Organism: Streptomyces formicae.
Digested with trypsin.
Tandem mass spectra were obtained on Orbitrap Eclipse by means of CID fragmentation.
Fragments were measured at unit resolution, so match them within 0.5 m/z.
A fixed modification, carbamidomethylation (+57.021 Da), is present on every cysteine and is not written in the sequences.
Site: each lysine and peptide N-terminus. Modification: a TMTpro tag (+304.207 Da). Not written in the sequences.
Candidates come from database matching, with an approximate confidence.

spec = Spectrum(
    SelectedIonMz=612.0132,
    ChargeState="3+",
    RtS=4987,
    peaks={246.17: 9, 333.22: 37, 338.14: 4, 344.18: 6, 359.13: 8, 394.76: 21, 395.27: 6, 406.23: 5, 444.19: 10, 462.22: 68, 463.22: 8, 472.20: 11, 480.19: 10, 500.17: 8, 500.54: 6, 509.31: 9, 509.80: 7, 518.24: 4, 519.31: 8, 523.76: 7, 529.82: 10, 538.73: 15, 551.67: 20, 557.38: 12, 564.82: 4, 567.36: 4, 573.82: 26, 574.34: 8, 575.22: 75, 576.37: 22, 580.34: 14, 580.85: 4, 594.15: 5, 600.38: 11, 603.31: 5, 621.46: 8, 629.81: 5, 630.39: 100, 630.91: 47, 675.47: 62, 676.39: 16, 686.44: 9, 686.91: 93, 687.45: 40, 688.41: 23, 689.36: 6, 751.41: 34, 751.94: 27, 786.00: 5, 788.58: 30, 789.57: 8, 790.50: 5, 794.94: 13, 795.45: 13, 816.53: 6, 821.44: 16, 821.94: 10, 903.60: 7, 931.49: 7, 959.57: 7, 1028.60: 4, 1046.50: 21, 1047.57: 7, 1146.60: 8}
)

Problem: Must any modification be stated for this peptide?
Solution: No modifications to list.

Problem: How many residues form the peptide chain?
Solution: Number of residues: 14.

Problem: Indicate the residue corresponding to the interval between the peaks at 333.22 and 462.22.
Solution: The observed gap, 129.00, agrees with the residue mass of glutamate (E), 129.04.

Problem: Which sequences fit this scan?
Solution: TIGVIDDQLLESAR (confidence 99%)

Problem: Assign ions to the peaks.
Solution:
y2: 246.17
y3: 333.22
b5++: 394.76
b1: 406.23
y4-H2O: 444.19
y4: 462.22
y4 iso1: 463.22
b7++: 509.80
b2: 519.31
y9++: 523.76
y5-H2O: 557.38
b8-H2O++: 564.82
b8++: 573.82
y5: 575.22
y10++: 580.34
y11++: 629.81
b4: 675.47
b4 iso1: 676.39
b10++: 686.91
y6: 688.41
y6 iso1: 689.36
b11++: 751.41
b12-H2O++: 786.00
b5: 788.58
b5 iso1: 789.57
b12++: 794.94
y7: 816.53
b13-H2O++: 821.44
b6: 903.60
y8: 931.49
y9-H2O: 1028.60
y9: 1046.50
y9 iso1: 1047.57
b8: 1146.60

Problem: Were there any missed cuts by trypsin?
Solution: Missed sites: 0.

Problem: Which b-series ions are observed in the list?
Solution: b1, b2, b4, b5, b6, b7, b8, b10, b11 and b12.

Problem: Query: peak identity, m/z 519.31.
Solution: Peak at m/z 519.31, assigned b2: the first 2 residues (TI), charge 1+.